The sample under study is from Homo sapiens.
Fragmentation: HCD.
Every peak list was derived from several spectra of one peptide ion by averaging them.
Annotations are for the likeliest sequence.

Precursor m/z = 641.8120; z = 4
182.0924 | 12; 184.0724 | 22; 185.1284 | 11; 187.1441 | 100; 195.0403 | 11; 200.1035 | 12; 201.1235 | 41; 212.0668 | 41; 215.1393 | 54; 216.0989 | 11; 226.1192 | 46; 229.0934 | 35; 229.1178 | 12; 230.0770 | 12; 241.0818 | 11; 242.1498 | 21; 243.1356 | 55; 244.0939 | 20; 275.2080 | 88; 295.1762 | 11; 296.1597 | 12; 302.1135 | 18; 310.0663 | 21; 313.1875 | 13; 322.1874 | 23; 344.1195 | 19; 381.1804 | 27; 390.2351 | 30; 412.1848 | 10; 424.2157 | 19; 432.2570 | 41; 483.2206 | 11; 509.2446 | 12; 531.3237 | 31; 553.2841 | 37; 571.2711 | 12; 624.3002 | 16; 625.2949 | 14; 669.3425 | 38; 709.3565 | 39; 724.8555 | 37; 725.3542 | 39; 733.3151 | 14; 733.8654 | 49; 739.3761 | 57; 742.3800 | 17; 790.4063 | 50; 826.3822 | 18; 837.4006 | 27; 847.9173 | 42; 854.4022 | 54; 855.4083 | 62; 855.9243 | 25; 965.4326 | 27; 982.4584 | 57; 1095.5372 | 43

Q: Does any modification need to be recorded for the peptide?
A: Modifications to report: none.

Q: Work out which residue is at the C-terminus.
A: K, that is, lysine.

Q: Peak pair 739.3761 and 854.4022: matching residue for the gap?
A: Observed difference: 115.0261. Matching residue: aspartate (D). Residue mass: 115.0269.

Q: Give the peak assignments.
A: [(182.0924, "b2-H2O"), (185.1284, "int AL"), (200.1035, "b2"), (201.1235, "int DL-CO"), (215.1393, "int LE-CO"), (216.0989, "int EN-CO"), (229.0934, "int NN"), (229.1178, "int DL"), (230.0770, "int ND"), (242.1498, "int IQ"), (243.1356, "int LE"), (244.0939, "int EN"), (275.2080, "y2"), (295.1762, "b3-H2O"), (296.1597, "b3-NH3"), (302.1135, "int DW"), (313.1875, "b3"), (344.1195, "int NND"), (390.2351, "y3"), (424.2157, "b4-H2O"), (483.2206, "y7-NH3++"), (571.2711, "b5"), (624.3002, "b6-H2O"), (625.2949, "b6-NH3"), (669.3425, "y10++"), (724.8555, "y11-H2O++"), (725.3542, "y11-NH3++"), (733.8654, "y11++"), (739.3761, "y5"), (790.4063, "y12++"), (847.9173, "y13++"), (854.4022, "y6"), (855.4083, "precursor+++"), (855.9243, "b15++"), (965.4326, "y7-NH3"), (982.4584, "y7"), (1095.5372, "y8")]

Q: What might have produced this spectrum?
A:
1) QALEEANNDLENKIQDWYDKK (prob. 99%)